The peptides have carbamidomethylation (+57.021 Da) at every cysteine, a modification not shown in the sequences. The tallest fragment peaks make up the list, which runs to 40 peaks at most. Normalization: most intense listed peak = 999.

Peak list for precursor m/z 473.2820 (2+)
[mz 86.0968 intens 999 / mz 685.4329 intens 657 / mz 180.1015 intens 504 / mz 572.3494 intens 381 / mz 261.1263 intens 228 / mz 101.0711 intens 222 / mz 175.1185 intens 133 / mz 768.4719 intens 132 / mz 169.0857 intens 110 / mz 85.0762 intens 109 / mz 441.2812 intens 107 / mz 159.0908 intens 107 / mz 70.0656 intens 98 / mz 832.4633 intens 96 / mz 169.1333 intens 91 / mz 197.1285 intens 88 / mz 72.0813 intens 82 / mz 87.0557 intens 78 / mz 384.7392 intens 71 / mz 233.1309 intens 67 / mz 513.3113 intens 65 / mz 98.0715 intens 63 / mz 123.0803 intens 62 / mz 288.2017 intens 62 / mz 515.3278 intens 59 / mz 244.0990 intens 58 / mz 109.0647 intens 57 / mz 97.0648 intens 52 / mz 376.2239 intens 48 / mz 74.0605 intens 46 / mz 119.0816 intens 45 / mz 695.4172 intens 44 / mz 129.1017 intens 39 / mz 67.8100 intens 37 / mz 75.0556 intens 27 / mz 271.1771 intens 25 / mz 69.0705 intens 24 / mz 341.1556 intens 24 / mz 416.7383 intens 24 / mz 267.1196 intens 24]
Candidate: IM[+15.9949]LGQVIR (high, 99%)
PTMs: oxidation on M2; Calculated monoisotopic mass: 944.5477 Da; Precursor error: +1.8 ppm; Matched intensity: 65%; Backbone bonds with an ion: 6 of 7; Source protein: tRNA nucleotidyltransferase/poly(A) polymerase RNA and SrmB- binding domain-containing protein (CHLRE_17g726000v5, A0A2K3CQM4); Protein positions: 150-157; Measured neutral mass: 944.549 Da
Marked peaks: 86.0968 = imm(L/I), 685.4329 = y6, 572.3494 = y5, 261.1263 = b2, 101.0711 = imm(Q), 175.1185 = y1, 768.4719 = y7-CH4SO, 441.2812 = precursor-CH4SO²⁺, 832.4633 = y7, 197.1285 = b2-CH4SO, 72.0813 = imm(V), 384.7392 = y7-CH4SO²⁺, 233.1309 = a2, 288.2017 = y2, 515.3278 = y4, 271.1771 = y2-NH3, 416.7383 = y7²⁺

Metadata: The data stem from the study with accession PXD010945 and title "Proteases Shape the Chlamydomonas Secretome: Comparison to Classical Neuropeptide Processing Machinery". The sample originates from Chlamydomonas reinhardtii. Sample details: material: soluble secretome of mating gametes; extract: SDS-PAGE gel slice, tryptic digest. The protease here was trypsin. Note that the instrument was Orbitrap Fusion.